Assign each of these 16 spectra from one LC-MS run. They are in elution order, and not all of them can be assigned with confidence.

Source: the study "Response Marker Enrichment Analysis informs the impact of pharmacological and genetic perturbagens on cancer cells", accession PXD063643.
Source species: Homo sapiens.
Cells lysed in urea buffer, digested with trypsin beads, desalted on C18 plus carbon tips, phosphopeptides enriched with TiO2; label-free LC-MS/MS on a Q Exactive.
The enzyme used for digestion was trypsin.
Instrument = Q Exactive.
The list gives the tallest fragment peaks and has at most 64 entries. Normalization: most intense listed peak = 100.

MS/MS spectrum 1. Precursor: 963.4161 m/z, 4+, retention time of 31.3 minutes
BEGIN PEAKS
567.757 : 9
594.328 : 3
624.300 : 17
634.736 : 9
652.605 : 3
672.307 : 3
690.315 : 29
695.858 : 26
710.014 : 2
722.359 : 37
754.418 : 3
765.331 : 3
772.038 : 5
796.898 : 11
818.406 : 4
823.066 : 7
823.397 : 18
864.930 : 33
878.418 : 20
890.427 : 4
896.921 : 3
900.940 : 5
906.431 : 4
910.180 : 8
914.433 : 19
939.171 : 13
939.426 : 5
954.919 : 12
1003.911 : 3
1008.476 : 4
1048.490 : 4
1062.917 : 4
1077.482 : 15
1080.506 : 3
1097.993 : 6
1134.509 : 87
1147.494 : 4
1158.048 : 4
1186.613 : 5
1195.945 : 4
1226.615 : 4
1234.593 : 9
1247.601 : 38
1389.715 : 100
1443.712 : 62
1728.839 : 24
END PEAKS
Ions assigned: no assignments
Putative peptide: no confident match

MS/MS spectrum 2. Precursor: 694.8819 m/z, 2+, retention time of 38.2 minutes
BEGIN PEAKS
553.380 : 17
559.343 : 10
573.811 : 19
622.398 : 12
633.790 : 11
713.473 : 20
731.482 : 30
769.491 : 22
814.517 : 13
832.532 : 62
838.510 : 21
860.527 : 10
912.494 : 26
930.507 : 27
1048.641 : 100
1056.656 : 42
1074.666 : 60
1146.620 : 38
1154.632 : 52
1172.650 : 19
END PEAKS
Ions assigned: y5 = 559.343; y10^2 = 573.811; y7 = 769.491; y8-98 = 838.510; b8-98 = 860.527; y10-98 = 1048.641; b10-98 = 1074.666; y10 = 1146.620; b10-18 = 1154.632; b10 = 1172.650
Putative peptide: NKPLS(+79.97)PIKLTPT
Est. probability: 99%
Mass error: +1.2 ppm; Taxon: Homo sapiens

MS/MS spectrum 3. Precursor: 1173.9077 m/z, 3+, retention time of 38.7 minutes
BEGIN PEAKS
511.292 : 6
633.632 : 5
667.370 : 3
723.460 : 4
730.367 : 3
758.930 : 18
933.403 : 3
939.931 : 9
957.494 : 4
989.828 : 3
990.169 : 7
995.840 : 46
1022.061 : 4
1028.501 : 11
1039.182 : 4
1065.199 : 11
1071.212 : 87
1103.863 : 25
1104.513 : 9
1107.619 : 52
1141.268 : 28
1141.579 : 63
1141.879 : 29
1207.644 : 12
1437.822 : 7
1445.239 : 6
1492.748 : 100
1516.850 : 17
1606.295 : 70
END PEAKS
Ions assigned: y7 = 723.460; y15^2 = 758.930; y11 = 1107.619; y24-98^2 = 1207.644; y29-98^2 = 1492.748; y15 = 1516.850
Putative peptide: PLPEPSEQEGESVKAS(+79.97)QEPSPKPGTEVIPAAPR as its M+1 isotope
Est. probability: 25%
Could also be: PLPEPSEQEGES(+79.97)VKASQEPSPKPGTEVIPAAPR as its M+1 isotope - 25%; PLPEPS(+79.97)EQEGESVKASQEPSPKPGTEVIPAAPR as its M+1 isotope - 5%

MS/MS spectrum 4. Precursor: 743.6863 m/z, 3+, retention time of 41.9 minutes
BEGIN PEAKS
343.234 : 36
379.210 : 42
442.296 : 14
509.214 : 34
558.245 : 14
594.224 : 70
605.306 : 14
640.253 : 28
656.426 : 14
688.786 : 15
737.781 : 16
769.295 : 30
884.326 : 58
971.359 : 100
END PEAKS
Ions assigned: y3 = 343.234; b4 = 379.210; y4 = 442.296; b6 = 605.306; y6 = 656.426; b13-98^2 = 688.786; b13^2 = 737.781
Putative peptide: AAHVPENS(+79.97)DTEQDVLTVKPV
Est. probability: 60%
Could also be: AAHVPENSDT(+79.97)EQDVLTVKPV - 30%
Taxon: Homo sapiens

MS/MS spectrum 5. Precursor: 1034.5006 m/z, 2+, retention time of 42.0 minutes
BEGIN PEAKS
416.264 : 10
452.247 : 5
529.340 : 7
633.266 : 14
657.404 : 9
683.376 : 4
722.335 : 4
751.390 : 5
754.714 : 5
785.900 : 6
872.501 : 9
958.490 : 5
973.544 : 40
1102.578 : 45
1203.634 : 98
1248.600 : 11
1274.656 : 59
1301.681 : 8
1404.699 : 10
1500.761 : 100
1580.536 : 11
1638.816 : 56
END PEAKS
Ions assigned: y3 = 416.264; y4 = 529.340; y5 = 657.404; y7 = 872.501; y8 = 973.544; y9 = 1102.578; y10 = 1203.634; y11 = 1274.656; y13 = 1500.761
Putative peptide: VLTSS(+79.97)PEATETSQQLQLR
Est. probability: 70%
Could also be: VLTS(+79.97)SPEATETSQQLQLR - 20%; VLT(+79.97)SSPEATETSQQLQLR - 10%
Taxon: Homo sapiens

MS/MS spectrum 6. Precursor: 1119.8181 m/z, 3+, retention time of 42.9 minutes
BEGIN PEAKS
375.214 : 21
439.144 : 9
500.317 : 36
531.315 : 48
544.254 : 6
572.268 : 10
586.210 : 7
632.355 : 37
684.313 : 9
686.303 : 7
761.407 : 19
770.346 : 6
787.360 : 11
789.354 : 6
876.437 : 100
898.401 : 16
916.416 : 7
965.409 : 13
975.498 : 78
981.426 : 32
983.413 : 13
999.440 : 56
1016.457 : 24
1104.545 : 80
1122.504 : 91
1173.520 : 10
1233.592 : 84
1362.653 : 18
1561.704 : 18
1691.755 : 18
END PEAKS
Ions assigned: y5 = 531.315; y10-17^2 = 544.254; b5 = 572.268; y6 = 632.355; b6 = 686.303; y7 = 761.407; b7-17 = 770.346; b7 = 787.360; y8 = 876.437; b8-17 = 898.401; y9 = 975.498; b9-17 = 999.440; b9 = 1016.457; y10 = 1104.545; y20-98^2 = 1122.504; y11 = 1233.592; y12 = 1362.653
Putative peptide: SNIQENTQTPTVQEES(+79.97)EEEEVDETGVEVK
Est. probability: 70%
Could also be: SNIQENTQTPT(+79.97)VQEESEEEEVDETGVEVK - 20%
Taxon: Homo sapiens

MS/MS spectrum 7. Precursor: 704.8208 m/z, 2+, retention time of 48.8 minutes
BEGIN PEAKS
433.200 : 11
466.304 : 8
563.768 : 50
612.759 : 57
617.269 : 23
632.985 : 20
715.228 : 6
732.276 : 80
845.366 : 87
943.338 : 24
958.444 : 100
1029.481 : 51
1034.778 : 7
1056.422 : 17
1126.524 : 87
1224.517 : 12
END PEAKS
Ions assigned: y3 = 433.200; b5 = 466.304; y10-98^2 = 563.768; y10^2 = 612.759; y5 = 715.228; y6-98 = 732.276; y7-98 = 845.366; y7 = 943.338; y9-98 = 1029.481; y8 = 1056.422; y10 = 1224.517
Putative peptide: ALPALLDS(+79.97)DEER
Est. probability: 99%
Mass error: -0.9 ppm; Taxon: Homo sapiens

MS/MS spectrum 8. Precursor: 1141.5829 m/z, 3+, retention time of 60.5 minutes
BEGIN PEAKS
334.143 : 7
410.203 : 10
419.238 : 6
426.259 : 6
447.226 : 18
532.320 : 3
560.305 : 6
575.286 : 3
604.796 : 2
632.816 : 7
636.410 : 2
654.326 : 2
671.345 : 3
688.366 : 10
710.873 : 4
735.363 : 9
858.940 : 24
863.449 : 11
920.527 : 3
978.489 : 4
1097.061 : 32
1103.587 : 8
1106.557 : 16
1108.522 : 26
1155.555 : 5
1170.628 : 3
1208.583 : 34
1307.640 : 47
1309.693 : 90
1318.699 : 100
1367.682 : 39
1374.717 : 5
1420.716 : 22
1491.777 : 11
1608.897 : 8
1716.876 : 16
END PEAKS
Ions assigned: b4 = 447.226; b5 = 560.305; y11^2 = 604.796; int PLSKPL = 636.410; y12^2 = 654.326; b6-17 = 671.345; b6 = 688.366; y13^2 = 710.873; y7 = 735.363; y16^2 = 858.940; y8 = 863.449; y9 = 978.489; y11 = 1208.583; y12 = 1307.640; y25-98^2 = 1318.699; y25^2 = 1367.682; y13 = 1420.716; y14 = 1491.777; y16 = 1716.876
Putative peptide: LDAFLQPLSKPLS(+79.97)SQPQAIVTEDKTDISSGR as its M+1 isotope
Est. probability: 35%
Could also be: LDAFLQPLSKPLSS(+79.97)QPQAIVTEDKTDISSGR as its M+1 isotope - 25%; LDAFLQPLS(+79.97)KPLSSQPQAIVTEDKTDISSGR as its M+1 isotope - 25%
Taxon: Homo sapiens

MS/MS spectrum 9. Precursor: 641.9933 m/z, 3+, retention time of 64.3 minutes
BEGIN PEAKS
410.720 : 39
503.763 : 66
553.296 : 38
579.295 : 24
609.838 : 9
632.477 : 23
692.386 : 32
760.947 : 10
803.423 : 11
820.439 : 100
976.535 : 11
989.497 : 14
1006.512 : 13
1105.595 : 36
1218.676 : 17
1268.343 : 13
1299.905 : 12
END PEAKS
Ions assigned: b6^2 = 410.720; b7^2 = 503.763; b8^2 = 553.296; b4 = 579.295; b9^2 = 609.838; b5 = 692.386; b6-17 = 803.423; b6 = 820.439; b7-17 = 989.497; b7 = 1006.512; b8 = 1105.595; b9 = 1218.676
Putative peptide: (+43.01)-RHEILQWVLQTDSQQ
Est. probability: 40%

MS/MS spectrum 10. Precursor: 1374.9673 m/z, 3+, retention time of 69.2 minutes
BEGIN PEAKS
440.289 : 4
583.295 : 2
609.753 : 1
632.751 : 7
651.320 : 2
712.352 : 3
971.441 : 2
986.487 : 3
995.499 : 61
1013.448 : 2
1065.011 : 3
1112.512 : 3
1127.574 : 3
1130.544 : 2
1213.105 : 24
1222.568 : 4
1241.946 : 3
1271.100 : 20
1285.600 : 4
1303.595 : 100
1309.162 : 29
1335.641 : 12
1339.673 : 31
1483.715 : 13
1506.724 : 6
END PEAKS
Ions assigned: y4 = 440.289; int PPATHF = 651.320; b7-98 = 712.352; y18-18^2 = 986.487; y18^2 = 995.499; b10-98 = 1013.448; b11-98 = 1112.512; y22^2 = 1222.568; y23^2 = 1271.100; y12 = 1339.673; b15-98 = 1483.715
Putative peptide: S(+79.97)VVSDLEADDVKGSVPLSSS(+79.97)PPATHFPDETEITNPVPK as its M+1 isotope
Est. probability: 20%
Could also be: SVVS(+79.97)DLEADDVKGSVPLSSS(+79.97)PPATHFPDETEITNPVPK as its M+1 isotope - 15%; S(+79.97)VVSDLEADDVKGSVPLS(+79.97)SSPPATHFPDETEITNPVPK as its M+1 isotope - 5%

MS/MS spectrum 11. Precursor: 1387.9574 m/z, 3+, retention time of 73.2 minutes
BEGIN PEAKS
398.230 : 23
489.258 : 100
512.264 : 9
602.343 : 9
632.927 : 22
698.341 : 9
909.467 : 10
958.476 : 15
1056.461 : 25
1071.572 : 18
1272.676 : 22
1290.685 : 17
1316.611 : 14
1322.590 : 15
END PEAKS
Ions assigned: y5 = 489.258; b4 = 512.264; y6 = 602.343; b5 = 698.341; y10-98 = 958.476; b8 = 1056.461; y11-98 = 1071.572
Putative peptide: FHINWEDNTEKLEDAESS(+79.97)NPNLQSLLS(+79.97)TDALPSASK as its M+1 isotope
Est. probability: 10%
Could also be: FHINWEDNTEKLEDAES(+79.97)SNPNLQSLLS(+79.97)TDALPSASK as its M+1 isotope - 10%; FHINWEDNTEKLEDAESSNPNLQS(+79.97)LLS(+79.97)TDALPSASK as its M+1 isotope - 5%; FHINWEDNTEKLEDAESS(+79.97)NPNLQSLLST(+79.97)DALPSASK as its M+1 isotope - 5%

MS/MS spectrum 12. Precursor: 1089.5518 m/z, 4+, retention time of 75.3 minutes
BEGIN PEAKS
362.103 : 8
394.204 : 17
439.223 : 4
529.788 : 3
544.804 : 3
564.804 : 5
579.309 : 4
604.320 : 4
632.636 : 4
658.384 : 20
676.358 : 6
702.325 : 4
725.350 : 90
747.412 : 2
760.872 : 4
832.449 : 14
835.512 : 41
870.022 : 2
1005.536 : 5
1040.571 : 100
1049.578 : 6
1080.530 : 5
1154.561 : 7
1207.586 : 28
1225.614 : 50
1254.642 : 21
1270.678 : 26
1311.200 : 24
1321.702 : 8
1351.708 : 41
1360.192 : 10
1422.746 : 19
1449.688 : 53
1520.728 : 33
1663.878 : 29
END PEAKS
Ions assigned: no assignments
Putative peptide: unassigned

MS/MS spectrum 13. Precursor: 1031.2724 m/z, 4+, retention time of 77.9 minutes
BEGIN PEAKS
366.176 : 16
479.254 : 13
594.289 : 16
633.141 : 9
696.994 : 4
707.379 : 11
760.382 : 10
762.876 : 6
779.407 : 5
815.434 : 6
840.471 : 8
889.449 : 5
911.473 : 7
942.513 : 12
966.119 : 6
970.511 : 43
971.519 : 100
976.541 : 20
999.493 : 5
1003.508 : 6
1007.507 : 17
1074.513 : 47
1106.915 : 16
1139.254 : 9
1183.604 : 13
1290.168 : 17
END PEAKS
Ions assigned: b3 = 366.176; b4 = 479.254; b5 = 594.289; b6 = 707.379; y7 = 779.407; b18^2 = 1003.508
Putative peptide: DIHLDLPSNNNLVSKDTEEPLPVKESDQTLAALLS(+79.97)PK as its M+1 isotope
Est. probability: 30%
Could also be: DIHLDLPSNNNLVSKDTEEPLPVKESDQ(+0.98)TLAALLS(+79.97)PK - 15%

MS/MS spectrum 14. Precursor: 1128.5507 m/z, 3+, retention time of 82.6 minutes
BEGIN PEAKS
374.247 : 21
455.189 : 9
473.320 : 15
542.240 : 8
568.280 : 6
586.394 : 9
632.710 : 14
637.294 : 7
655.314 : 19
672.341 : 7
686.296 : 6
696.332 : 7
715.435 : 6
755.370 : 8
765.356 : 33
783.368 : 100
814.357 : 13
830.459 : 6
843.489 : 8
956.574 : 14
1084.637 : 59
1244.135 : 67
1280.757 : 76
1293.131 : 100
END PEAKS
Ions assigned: y3 = 374.247; y5 = 586.394; int PPVS(+79.97)PQ = 686.296; y6 = 715.435; y7 = 843.489; y8 = 956.574; y10 = 1084.637; y12 = 1280.757
Putative peptide: SPPM(+15.99)ELQPPVS(+79.97)PQQSEC(+57.02)NPVGALQELVVQK as its M+1 isotope
Est. probability: 30%
Could also be: S(+79.97)PPM(+15.99)ELQPPVSPQQSEC(+57.02)NPVGALQELVVQK as its M+1 isotope - 20%; SPPM(+15.99)ELQPPVSPQQS(+79.97)EC(+57.02)NPVGALQELVVQK as its M+1 isotope - 5%

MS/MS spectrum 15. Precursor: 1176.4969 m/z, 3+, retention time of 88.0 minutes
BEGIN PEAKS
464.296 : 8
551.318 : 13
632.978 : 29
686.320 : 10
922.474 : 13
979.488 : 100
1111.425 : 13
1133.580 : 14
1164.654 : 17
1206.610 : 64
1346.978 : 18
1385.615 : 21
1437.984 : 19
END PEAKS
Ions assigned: y4 = 464.296; y5 = 551.318; y8 = 922.474; y9 = 979.488; y11 = 1206.610
Putative peptide: LLDTQDMENMS(+79.97)DDDGWEFVNLGDQQSFGIK
Est. probability: 40%
Could also be: LLDT(+79.97)QDMENMSDDDGWEFVNLGDQQSFGIK - 20%

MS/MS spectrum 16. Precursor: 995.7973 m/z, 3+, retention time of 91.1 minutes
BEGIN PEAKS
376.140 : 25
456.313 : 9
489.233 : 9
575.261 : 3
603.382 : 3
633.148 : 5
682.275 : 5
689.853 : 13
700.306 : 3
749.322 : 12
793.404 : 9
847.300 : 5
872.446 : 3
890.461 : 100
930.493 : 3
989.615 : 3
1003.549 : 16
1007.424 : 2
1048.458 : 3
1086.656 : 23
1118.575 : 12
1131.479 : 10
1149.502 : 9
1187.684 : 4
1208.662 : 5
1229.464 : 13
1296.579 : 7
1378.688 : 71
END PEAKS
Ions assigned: int PYDL = 489.233; y12^2 = 689.853; b7-98 = 749.322; y7 = 793.404; b7 = 847.300; y8-18 = 872.446; y8 = 890.461; y9 = 1003.549; y10 = 1118.575; y12 = 1378.688
Putative peptide: FFAGS(+79.97)QEPM(+15.99)ATFPVPYDLPPELYGSK as its M+1 isotope
Est. probability: 35%
Could also be: FFAGS(+79.97)QEPMATFP(+15.99)VPYDLPPELYGSK as its M+1 isotope - 25%